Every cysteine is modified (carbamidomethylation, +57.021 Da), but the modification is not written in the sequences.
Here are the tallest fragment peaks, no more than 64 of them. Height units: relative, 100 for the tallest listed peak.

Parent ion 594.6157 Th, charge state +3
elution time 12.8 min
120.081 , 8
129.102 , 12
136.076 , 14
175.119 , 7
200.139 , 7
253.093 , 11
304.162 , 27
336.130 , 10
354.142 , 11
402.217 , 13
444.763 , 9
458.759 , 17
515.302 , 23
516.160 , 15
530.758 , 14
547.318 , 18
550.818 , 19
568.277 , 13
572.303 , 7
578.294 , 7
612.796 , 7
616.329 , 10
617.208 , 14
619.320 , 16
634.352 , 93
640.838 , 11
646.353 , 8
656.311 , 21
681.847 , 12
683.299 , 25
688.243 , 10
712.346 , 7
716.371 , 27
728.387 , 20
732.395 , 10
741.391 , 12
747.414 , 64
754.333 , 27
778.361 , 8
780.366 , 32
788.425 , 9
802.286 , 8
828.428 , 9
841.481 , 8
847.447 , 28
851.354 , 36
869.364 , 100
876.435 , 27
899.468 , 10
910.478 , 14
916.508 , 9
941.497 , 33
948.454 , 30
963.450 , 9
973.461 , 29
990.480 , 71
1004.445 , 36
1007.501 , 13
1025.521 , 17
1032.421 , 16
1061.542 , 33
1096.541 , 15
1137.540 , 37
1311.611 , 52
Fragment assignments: 120.081 = imm F, 175.119 = y1, 200.139 = a3, 304.162 = y2, 612.796 = y10^2, 646.353 = y5, 656.311 = y11^2, 747.414 = y6, 876.435 = y7, 973.461 = y8-NH3, 990.480 = y8, 1137.540 = y9, 1311.611 = y11
ID: GAVNESSFNETVKDER
Probability correct: 99%
Molecular formula: C73H116N22O30
Calculated monoisotopic mass: 1780.8228 Da
Bond coverage: 9 of 15
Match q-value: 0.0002
Order taken from the database: G1-E5, V12-D14

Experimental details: The sample was prepared from Polytomella sp. SAG 198.80. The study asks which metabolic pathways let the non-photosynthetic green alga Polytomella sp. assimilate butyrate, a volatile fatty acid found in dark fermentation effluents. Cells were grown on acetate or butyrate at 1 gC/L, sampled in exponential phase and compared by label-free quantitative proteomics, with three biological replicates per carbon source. Enzyme used for proteolysis: trypsin. Measured on Q Exactive HF.